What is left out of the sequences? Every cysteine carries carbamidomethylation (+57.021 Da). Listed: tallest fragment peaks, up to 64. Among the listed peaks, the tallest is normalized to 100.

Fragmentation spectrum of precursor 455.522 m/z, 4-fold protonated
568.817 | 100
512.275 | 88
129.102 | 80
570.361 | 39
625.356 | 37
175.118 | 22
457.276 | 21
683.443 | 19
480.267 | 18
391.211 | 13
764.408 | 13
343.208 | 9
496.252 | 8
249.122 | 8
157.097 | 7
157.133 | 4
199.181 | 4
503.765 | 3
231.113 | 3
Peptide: KQSLIILLEQHGQRR
Chance of being right: 0.90
Modified residues: none; Elemental formula: C79H139N27O22; Theoretical neutral mass: 1818.0588 Da; Cleavages seen: 6 of 14; From protein: Flagellar biosynthesis protein FlgN (PP_4396, Q88EQ7)
Annotated peaks:
568.817 | 100 y9 2+
512.275 | 88 y8 2+
129.102 | 80 ?
570.361 | 39 b5
625.356 | 37 y10 2+
175.118 | 22 y1
457.276 | 21 b4
683.443 | 19 b6
480.267 | 18 ?
391.211 | 13 y6 2+
764.408 | 13 ?
343.208 | 9 ?
496.252 | 8 ?
249.122 | 8 ?
157.097 | 7 ?
157.133 | 4 ?
199.181 | 4 ?
503.765 | 3 y8-NH3 2+
231.113 | 3 ?

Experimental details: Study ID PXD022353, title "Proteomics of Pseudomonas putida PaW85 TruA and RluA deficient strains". In terms of species, the sample is from Pseudomonas putida KT2440. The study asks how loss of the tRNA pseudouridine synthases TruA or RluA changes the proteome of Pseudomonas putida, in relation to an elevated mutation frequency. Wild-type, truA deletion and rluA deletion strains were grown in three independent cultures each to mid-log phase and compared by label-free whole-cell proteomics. Recorded for this sample: strain: PaW85 (KT2440 isogenic); material: whole cells; genotype: wild type; medium: M9 glucose + casamino acids; time: mid-log phase. Enzymatic digestion was performed using trypsin. Run on LTQ Orbitrap XL.